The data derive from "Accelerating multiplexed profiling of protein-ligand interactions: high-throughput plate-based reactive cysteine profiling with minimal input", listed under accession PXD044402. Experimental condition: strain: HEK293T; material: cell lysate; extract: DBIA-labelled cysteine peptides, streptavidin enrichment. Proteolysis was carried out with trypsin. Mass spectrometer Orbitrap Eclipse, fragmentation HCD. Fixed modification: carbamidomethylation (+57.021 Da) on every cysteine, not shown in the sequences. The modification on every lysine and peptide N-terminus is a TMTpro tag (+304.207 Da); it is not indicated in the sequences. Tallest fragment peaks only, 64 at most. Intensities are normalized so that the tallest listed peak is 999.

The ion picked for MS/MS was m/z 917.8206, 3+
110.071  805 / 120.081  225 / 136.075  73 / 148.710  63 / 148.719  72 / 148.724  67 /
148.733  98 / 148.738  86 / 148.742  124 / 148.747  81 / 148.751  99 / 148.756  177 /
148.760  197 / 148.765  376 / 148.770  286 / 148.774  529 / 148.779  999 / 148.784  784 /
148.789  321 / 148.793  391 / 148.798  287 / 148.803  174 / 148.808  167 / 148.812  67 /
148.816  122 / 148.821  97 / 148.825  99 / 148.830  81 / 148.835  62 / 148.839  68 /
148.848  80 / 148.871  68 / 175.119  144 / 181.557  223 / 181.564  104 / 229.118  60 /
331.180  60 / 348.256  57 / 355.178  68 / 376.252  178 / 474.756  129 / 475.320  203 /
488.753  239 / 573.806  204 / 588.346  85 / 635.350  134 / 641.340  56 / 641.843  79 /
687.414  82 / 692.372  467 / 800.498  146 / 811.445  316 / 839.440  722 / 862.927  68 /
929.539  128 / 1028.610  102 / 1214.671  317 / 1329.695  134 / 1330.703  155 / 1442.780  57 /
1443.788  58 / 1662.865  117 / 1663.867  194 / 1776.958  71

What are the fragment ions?
175.12 -> y1 +R; 588.35 -> y6; 687.41 -> y7 +V; 800.50 -> y8 +L; 929.54 -> y9 +E; 1028.61 -> y10 +V; 1214.67 -> y12 +GE; 1329.70 -> y13 +D; 1442.78 -> y14 +L; 1662.87 -> y16 +GY; 376.25 -> b1 +A; 475.32 -> b2 +V; 635.35 -> b3 +C; 692.37 -> b4 +G; 839.44 -> b5 +F; 488.75 -> b6++ +H; 573.81 -> b8++ +LG; 348.26 -> a1; 811.45 -> a5; 110.07 -> imm(H); 120.08 -> imm(F); 136.08 -> imm(Y); 1330.70 -> y13 M+1; 1443.79 -> y14 M+1; 1663.87 -> y16 M+1

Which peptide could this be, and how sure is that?
AVCGFHLGYLDGEVELVSGVVAR
Confidence: near certain, 99%

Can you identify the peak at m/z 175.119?
The annotation at m/z 175.119 is y1, which stands for the last residue (R), charge 1+.

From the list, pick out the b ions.
b1, b2, b3, b4, b5, b6 and b8.

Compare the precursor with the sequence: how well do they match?
Error in ppm: +0.5 (calculated m/z 917.8202).